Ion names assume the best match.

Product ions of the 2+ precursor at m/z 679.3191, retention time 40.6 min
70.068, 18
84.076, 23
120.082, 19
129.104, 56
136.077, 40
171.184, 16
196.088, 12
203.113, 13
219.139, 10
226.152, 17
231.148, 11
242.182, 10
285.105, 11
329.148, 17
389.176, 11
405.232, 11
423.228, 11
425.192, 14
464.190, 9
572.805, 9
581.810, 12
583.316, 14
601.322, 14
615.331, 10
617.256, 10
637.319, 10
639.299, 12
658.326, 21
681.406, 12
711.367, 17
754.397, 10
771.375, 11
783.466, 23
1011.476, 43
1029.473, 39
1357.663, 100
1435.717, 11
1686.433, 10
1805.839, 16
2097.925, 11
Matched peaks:
| m/z | ion |
|---|---|
| 329.15 | y2 +YF |
| 601.32 | b5 |
| 1029.47 | b9 |
| 583.32 | b5-H2O |
| 711.37 | b6-H2O |
| 1011.48 | b9-H2O |
| 120.08 | imm(F) |
| 136.08 | imm(Y) |
Peptide call: EELKTQANDYF
P(correct): 0.60
Other candidates: something else, 0.40
Measured neutral mass: 1356.624 Da

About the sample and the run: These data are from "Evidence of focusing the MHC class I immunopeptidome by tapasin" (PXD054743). Material from Homo sapiens was analysed. The study asks whether the peptide-editing chaperone tapasin focuses the MHC class I peptide repertoire toward high-affinity ligands. MHC class I peptides were eluted from 721.220 cells engineered to express tapasin and one of three closely related allomorphs: HLA-B*44:02 (tapasin dependent), HLA-B*44:05 (tapasin independent) or HLA-B*44:05 W147A (tapasin dependent). The peptides of each line were fractionated into pools and analysed by mass spectrometry. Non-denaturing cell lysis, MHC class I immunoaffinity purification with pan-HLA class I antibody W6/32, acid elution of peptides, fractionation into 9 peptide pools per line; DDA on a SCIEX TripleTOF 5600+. Experimental condition: strain: LCL 721.220; material: B-lymphoblast cell line; genotype: HLA-B*44:02 with tapasin; extract: MHC class I immunoaffinity purified peptides, acid eluted; fraction: 5. No protease step here; the peptides were measured undigested. Measurements were performed with TripleTOF 5600 as the instrument.